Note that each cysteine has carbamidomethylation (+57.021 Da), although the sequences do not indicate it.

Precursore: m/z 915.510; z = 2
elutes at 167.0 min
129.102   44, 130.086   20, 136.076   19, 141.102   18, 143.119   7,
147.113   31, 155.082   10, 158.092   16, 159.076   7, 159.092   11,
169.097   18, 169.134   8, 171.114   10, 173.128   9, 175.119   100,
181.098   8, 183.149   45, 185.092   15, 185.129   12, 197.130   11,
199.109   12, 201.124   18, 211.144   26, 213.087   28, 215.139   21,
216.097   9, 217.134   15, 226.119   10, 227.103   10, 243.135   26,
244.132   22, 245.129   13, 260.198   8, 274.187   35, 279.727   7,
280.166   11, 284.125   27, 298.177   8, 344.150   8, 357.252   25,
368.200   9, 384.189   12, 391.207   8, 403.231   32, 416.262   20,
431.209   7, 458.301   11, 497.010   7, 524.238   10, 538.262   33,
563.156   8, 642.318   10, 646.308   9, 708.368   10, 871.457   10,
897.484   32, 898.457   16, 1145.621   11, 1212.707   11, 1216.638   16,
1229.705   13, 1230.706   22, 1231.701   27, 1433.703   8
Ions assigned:
147.113  y1
260.198  y2
357.252  y3
458.301  y4
244.132  b2
646.308  b6
129.102  y1-18
130.086  y1-17
226.119  b2-18
227.103  b2-17
284.125  b3-17
384.189  b4-18
159.092  imm(W)
Assignment: KDGTPFWNLLTVTPIK (90%)
Mods: none
Chemical formula: C87H136N20O23
Theoretical neutral mass: 1829.0087 Da
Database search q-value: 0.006
Source protein: Phototropin (PHOT, Q8LPD9)
Measured neutral mass: 1829.005 Da

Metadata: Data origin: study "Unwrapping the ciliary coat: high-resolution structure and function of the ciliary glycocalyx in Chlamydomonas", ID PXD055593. The sample is from Chlamydomonas reinhardtii. Recorded for this sample: strain: M32; genotype: wild type; material: isolated cilia. Peptides were produced with trypsin as the protease. The peptide ions were fragmented by HCD; the mass spectrometer was Q Exactive HF.